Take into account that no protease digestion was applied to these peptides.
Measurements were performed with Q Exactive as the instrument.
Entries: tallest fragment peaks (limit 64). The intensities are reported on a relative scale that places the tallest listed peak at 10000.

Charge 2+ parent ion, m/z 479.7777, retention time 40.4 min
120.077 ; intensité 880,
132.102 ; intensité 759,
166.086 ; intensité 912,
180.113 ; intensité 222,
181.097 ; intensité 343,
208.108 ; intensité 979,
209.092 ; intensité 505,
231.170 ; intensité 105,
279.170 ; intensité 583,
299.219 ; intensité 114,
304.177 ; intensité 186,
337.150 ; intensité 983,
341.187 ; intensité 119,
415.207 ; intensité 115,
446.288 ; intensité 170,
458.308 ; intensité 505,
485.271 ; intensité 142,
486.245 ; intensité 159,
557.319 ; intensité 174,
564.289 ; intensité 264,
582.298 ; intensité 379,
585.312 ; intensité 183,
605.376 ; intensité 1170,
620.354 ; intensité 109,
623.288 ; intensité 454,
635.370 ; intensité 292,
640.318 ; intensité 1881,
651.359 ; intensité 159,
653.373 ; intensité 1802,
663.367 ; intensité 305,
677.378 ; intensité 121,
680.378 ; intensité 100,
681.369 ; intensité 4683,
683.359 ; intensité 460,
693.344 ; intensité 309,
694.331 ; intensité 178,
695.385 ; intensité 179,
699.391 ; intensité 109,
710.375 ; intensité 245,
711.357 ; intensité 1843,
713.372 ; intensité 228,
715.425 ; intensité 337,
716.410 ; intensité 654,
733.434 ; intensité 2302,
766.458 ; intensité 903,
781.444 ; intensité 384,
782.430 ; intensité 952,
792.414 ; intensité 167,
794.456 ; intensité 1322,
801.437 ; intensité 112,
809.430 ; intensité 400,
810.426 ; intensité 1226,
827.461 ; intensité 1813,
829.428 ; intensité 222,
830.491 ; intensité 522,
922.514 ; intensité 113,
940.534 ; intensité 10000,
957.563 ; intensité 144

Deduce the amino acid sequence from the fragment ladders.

The precursor ion at m/z 479.7777 carries charge 2+, so its neutral mass is 957.541 Da.

y series, C-terminal end first, starting from the mass of water plus a proton (19.018):
y1 132.102: +113.084 = L/I
y2 231.170: +99.068 = V
y4 458.308: +227.138 = possibly A + R, or L/I + N, or Q + V
y5 605.376: +147.068 = F
y6 733.434: +128.058 = Q
y7 830.491: +97.057 = P
Whole peptide (MH+) minus the last y ion: 128.06 = Q

What the steps support is QPQF<227.138>VL; they leave the rest open. Read L as L or I.

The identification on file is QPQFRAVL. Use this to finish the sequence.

RA accounts for the 227.138 gap (calc. 227.138).
Total: 957.540 Da calculated, 957.541 Da from the precursor.

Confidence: confident, 99%
Interpreted peaks:
* 132.102 = y1+
* 231.170 = y2+
* 458.308 = y4+
* 605.376 = y5+
* 733.434 = y6+
* 830.491 = y7+
* 716.410 = y6-NH3+
* 208.108 = b2-H2O+
* 209.092 = b2-NH3+
* 337.150 = b3-NH3+
* 640.318 = b5-NH3+
* 710.375 = b6-H2O+
* 711.357 = b6-NH3+
* 810.426 = b7-NH3+
* 699.391 = int. PQFRAV